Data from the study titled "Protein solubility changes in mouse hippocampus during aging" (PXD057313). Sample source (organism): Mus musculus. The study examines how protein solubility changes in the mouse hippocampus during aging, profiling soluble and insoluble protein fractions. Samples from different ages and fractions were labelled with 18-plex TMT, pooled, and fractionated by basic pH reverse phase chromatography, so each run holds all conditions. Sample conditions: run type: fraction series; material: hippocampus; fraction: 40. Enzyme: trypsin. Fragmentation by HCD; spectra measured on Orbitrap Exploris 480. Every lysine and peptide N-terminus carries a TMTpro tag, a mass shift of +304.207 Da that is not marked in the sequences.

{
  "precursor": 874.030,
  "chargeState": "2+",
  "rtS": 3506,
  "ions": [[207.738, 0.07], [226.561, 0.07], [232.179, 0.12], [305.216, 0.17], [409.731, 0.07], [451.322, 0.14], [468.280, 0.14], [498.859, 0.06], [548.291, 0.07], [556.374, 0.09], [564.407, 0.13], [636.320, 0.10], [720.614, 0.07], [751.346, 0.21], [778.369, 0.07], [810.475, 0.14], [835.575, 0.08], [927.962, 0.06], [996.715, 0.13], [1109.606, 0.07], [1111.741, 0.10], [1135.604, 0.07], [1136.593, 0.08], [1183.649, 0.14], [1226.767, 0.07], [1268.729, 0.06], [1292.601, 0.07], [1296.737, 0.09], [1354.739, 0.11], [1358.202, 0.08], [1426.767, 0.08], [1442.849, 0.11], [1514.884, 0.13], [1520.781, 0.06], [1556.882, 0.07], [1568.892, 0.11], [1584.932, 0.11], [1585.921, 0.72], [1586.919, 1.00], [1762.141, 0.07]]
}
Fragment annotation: 451.322 y1+, 996.715 y3+, 1111.741 y4+, 556.374 y4++, 1226.767 y5+, 636.320 b3+, 751.346 b4+, 1296.737 b6+, 305.216 tag ion
Putative peptide: ESDDLKK, probability 70%; ESDDKLK, probability 20%
Measured neutral mass: 1746.045 Da